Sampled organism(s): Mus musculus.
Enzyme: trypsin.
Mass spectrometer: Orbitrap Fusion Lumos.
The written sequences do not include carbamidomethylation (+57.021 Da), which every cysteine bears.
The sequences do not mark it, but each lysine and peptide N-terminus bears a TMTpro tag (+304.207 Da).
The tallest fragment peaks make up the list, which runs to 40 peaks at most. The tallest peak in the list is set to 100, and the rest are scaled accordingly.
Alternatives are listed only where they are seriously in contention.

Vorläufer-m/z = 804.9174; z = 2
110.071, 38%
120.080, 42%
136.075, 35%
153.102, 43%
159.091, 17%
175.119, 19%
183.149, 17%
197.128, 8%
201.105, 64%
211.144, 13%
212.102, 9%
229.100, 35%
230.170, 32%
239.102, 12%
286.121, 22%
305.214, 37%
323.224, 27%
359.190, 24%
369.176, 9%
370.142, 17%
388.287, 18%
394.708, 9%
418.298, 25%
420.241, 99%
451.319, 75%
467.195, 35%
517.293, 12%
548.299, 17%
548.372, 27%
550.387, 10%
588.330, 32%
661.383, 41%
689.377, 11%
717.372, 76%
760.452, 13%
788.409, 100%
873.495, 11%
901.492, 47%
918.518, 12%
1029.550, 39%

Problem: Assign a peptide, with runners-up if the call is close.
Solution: DPAEALQLPMGY (prob. 99%)

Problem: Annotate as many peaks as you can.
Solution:
788.409 b5
420.241 b1
717.372 b4
201.105 int. PM-CO
901.492 b6
1029.550 b7
305.214 cleaved tag
136.075 imm Y
467.195 y4
229.100 int. PM
588.330 b3
286.121 int. PMG
183.149 int. LP-CO
370.142 y3
211.144 int. LP
239.102 y2
517.293 b2
873.495 a6
689.377 a4
369.176 int. PAEA

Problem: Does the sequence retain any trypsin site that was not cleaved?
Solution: None present.

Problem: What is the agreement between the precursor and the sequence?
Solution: Theory gives m/z 804.9168; the error is then +0.8 ppm.

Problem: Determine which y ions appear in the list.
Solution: y2, y3 and y4.

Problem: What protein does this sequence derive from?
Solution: Phenylalanine--tRNA ligase alpha subunit (Farsa, Q8C0C7), residues 281 to 292.